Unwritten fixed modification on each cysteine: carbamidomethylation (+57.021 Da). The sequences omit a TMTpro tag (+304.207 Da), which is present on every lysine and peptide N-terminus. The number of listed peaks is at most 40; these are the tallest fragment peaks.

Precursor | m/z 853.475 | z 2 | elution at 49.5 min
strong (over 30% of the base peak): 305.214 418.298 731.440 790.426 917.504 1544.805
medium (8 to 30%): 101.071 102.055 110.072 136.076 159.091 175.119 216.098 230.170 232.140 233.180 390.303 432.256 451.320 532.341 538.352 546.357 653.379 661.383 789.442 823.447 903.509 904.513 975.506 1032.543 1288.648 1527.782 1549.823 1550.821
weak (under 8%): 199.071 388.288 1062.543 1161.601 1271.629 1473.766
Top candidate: IQQDADSVITVGR
Confidence in the match: almost certain, 99%
Chemical formula: C66[13C]7H125N19[15N]2O25
Matched intensity: 45%
Cleavages seen: 9 of 12
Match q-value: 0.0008
Residues whose order the peaks leave open: Q3-D4, A5-D6, T10-V11
Fragment matches:
175.12 y1+
232.14 y2+
432.26 y4+
731.44 y7+
917.50 y9+
1288.65 y12+
418.30 b1+
546.36 b2+
789.44 b4+
975.51 b6+
1062.54 b7+
1161.60 b8+
1271.63 y12-NH3+
390.30 a1+
101.07 imm(Q)
305.21 cleaved tag

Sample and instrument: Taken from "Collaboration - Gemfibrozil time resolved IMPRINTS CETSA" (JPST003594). The sample originates from Homo sapiens. Time-resolved IMPRINTS-CETSA (thermal shift proteomics) study of PC3 prostate cancer cells treated with 1 mM gemfibrozil, to find proteins whose thermal stability changes over time after treatment. DMSO control and four treatment times (30 min, 2 h, 6 h, 12 h) in three biological replicates were TMT16-multiplexed per heating temperature and fractionated before LC-MS. Conditions of this sample: strain: PC3; fraction: 5. Proteins were proteolysed with trypsin. MS/MS on Q Exactive, fragmentation by HCD.